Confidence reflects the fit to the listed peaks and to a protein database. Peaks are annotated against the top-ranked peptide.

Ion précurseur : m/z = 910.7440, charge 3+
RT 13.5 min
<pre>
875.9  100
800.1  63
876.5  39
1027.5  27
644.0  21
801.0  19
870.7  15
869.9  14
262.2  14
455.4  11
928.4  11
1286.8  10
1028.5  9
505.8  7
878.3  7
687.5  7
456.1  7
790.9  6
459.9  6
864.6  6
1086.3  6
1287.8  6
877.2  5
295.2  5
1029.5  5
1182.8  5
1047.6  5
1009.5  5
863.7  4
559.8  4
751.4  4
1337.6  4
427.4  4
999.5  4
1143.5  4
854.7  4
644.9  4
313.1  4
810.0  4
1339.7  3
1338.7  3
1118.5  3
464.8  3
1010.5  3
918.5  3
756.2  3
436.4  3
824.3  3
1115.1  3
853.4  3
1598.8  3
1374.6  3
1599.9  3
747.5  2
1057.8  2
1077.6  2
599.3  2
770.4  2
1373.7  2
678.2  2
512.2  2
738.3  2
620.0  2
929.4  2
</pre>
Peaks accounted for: 262.2 = y2 +SR; 747.5 = y6; 918.5 = y8 +GN; 459.9 = y8^2; 1047.6 = y9 +E; 1118.5 = y10 +A; 1286.8 = y12 +PA; 1373.7 = y13 +S; 751.4 = y15^2 +GA; 1598.8 = y16 +P; 800.1 = y16^2; 878.3 = y18^2 +GV; 928.4 = y19^2 +T; 1057.8 = y22^2 +SGN; 1086.3 = y23^2 +G; 869.9 = y18-17^2; 599.3 = b7-18; 1339.7 = b16-18; 644.0 = b15^2 or y12^2; 1287.8 = y12 M+1; 1599.9 = y16 M+1
Possible identities:
* (cam)-AGEMGGGSGNTGVPGASPAAEGNKNQDSR	65%

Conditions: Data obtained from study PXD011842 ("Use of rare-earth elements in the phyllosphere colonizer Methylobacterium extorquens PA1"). Sample species: Methylorubrum extorquens PA1. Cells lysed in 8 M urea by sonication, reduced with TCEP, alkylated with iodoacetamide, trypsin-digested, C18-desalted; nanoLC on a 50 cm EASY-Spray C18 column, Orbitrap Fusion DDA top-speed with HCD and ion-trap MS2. Experimental condition: strain: PA1; material: bacterial cells. Protein digestion was performed with trypsin. Fragmentation by HCD; spectra measured on Orbitrap Fusion. The fragment scans are low resolution (about ±0.5 m/z).